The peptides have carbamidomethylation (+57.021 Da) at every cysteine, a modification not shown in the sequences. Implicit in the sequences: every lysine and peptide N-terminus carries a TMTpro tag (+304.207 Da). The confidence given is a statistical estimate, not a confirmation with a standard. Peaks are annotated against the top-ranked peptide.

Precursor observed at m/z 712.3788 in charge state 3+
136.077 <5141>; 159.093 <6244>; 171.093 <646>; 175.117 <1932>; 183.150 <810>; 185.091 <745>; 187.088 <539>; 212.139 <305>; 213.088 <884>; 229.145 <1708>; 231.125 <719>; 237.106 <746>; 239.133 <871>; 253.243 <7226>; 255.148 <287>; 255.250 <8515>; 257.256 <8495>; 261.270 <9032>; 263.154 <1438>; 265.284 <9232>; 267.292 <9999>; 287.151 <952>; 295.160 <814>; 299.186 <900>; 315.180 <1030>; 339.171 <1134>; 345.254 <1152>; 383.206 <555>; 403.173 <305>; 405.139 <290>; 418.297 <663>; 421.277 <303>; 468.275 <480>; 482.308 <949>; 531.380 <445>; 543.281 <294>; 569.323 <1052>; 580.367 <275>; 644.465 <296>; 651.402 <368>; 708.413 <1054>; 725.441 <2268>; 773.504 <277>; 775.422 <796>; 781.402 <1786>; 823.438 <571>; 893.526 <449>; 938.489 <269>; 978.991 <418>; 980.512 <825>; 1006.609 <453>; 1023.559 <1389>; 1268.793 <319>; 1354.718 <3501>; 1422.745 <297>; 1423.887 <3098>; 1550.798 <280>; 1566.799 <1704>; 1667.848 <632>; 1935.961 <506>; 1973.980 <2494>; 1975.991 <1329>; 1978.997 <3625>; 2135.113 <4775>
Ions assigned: 136.08 [imm(Y)], 159.09 [imm(W)], 175.12 [y1], 255.15 [y2-NH3], 468.28 [b1], 482.31 [y4], 569.32 [b2], 708.41 [y6-NH3], 725.44 [y6], 781.40 [b4], 823.44 [y7-NH3], 1023.56 [y9-NH3], 1354.72 [y11], 1566.80 [y13], 1667.85 [y14], 2135.11 [precursor]
Proposed peptide: YTPDWQSLDSRPLPR (prob. 0.90)
PTMs: only the fixed ones
Elemental formula: C90[13C]7H148N24[15N]2O28
Monoisotopic mass: 2134.1132 Da
Error: +0.6 ppm
Matched intensity: 28%
Backbone bonds with an ion: 6 of 14
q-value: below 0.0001
Protein: Alpha-L-fucosidase (Fuca1, G3HMV7)
Protein positions: 33-47
Species: Cricetulus griseus
Neutral mass: 2134.115 Da
Order taken from the database: P3-D4, W5-D9, S10-R11, P12-P14

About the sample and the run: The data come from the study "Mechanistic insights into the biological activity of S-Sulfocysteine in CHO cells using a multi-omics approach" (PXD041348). Origin (species): Cricetulus griseus. The protease used was trypsin. MS instrument: timsTOF Pro.